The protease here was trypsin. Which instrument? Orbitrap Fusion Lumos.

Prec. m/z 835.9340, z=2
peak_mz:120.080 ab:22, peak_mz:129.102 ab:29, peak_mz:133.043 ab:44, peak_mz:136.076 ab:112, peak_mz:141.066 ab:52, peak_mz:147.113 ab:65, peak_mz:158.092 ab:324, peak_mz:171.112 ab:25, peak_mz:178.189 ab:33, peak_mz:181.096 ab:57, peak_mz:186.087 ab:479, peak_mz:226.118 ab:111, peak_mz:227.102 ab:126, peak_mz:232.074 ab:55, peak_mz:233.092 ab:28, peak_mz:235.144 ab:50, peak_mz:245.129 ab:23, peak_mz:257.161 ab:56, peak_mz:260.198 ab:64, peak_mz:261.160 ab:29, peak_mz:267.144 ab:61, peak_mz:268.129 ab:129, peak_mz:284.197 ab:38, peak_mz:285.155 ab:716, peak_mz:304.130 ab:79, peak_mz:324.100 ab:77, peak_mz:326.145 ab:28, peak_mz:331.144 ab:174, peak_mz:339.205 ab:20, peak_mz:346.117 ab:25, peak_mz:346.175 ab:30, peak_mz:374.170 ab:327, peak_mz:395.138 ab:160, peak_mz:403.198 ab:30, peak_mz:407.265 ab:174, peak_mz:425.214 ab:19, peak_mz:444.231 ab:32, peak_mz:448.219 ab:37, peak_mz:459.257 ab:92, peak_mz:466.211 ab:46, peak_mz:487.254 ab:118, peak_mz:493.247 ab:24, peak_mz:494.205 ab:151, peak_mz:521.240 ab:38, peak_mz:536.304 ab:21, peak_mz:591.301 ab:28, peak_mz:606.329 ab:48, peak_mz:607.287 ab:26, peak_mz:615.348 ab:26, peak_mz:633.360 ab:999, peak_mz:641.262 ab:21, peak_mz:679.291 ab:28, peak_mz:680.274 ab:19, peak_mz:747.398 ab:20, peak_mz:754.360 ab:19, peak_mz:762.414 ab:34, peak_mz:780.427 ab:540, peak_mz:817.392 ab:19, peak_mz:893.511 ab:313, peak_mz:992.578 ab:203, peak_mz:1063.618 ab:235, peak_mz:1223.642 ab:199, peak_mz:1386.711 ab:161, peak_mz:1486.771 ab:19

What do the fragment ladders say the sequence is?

Neutral precursor mass: 1669.853 Da, from m/z 835.9340 at charge 2+.

Reading from the C-terminal end, the y series starts at water plus a proton (19.018):
y1 147.113: +128.095 = K
y2 260.198: +113.085 = L/I
y3 407.265: +147.067 = F
y4 536.304: +129.039 = E
y5 633.360: +97.056 = P
y6 780.427: +147.067 = F
y7 893.511: +113.084 = L/I
y8 992.578: +99.067 = V
y9 1063.618: +71.040 = A
y10 1223.642: +160.024 = C(+57.02)
y11 1386.711: +163.069 = Y
MH+ - last y ion: 284.15 = a mass that would fit Q + R

b ladder from the N-terminus, baseline proton = 1.007:
b2 186.087: +185.080 = a mass that would fit A + N, or G + Q
b3 285.155: +99.068 = V
b4 448.219: +163.064 = Y
b6 679.291: +231.072 = a mass that would fit A + C(+57.02)

Combined: {185.080}VYC(+57.02)AVLFPEFLK. These steps give only the mass of each gap. L is written for L/I.

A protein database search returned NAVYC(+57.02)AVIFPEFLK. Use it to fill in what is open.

185.080 = NA (calculated 185.080)
Whole peptide: calculated 1669.854 Da, measured 1669.853.

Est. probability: 99%
Labelled peaks: 147.113 (y1) | 260.198 (y2) | 407.265 (y3) | 536.304 (y4) | 633.360 (y5) | 780.427 (y6) | 893.511 (y7) | 992.578 (y8) | 1063.618 (y9) | 1223.642 (y10) | 1386.711 (y11) | 186.087 (b2) | 285.155 (b3) | 448.219 (b4) | 679.291 (b6) | 129.102 (y1-H2O) | 615.348 (y5-H2O) | 762.414 (y6-H2O) | 267.144 (b3-H2O) | 268.129 (b3-NH3) | 158.092 (a2) | 257.161 (a3) | 171.112 (internal AV) | 227.102 (internal PE) | 232.074 (internal C(+57.02)A) | 245.129 (internal FP) | 261.160 (internal IF) | 284.197 (internal AVI) | 324.100 (internal YC(+57.02)) | 331.144 (internal C(+57.02)AV) | 374.170 (internal FPE) | 395.138 (internal YC(+57.02)A) | 487.254 (internal IFPE) | 494.205 (internal AVYC(+57.02)) | 521.240 (internal FPEF) | 120.080 (immonium F) | 133.043 (immonium C(cam)) | 136.076 (immonium Y)